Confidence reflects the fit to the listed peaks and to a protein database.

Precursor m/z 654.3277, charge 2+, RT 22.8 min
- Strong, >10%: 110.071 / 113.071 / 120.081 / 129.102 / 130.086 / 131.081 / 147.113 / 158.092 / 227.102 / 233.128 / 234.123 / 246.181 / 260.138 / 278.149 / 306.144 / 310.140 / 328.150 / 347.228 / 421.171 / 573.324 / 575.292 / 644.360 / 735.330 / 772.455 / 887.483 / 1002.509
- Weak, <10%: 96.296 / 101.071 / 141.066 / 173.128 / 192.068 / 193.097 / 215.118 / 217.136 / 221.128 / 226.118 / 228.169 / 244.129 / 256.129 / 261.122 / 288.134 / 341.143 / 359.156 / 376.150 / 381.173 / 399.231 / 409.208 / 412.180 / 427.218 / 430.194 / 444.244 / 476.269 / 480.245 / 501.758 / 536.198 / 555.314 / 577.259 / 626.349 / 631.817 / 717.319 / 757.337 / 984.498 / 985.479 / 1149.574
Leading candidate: (+57.02)-TFDDKAPETVK 85%
Theoretical neutral mass: 1306.6405 Da
Share of listed intensity explained: 77%
Bonds covered: 10 of 10
Protein: Peptidyl-prolyl cis-trans isomerase B (ppiB, P23869)
Location: 15-25
Protein's organism: Escherichia coli
Stretches of unproven order: none
Ions assigned: 147.113 [y_1+], 246.181 [y_2+], 347.228 [y_3+], 476.269 [y_4+], 573.324 [y_5+], 644.360 [y_6+], 772.455 [y_7+], 887.483 [y_8+], 444.244 [y_8++], 1002.509 [y_9+], 501.758 [y_9++], 1149.574 [y_10+], 575.292 [y_10++], 306.144 [b_2+], 421.171 [b_3+], 536.198 [b_4+], 735.330 [b_6+], 129.102 [y_1-H2O+], 130.086 [y_1-NH3+], 228.169 [y_2-H2O+], 555.314 [y_5-H2O+], 626.349 [y_6-H2O+], 984.498 [y_9-H2O+], 985.479 [y_9-NH3+], 288.134 [b_2-H2O+], 717.319 [b_6-H2O+], 131.081 [a_1+], 278.149 [a_2+], 227.102 [int. PE], 244.129 [int. DK], 310.140 [int. PET-H2O], 328.150 [int. PET], 359.156 [int. DDK], 427.218 [int. PETV], 430.194 [int. DDKA], 120.081 [imm. F]

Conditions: Origin (species): Escherichia coli. Proteins were subjected to digestion with trypsin. Instrument = Q Exactive; fragmentation = HCD.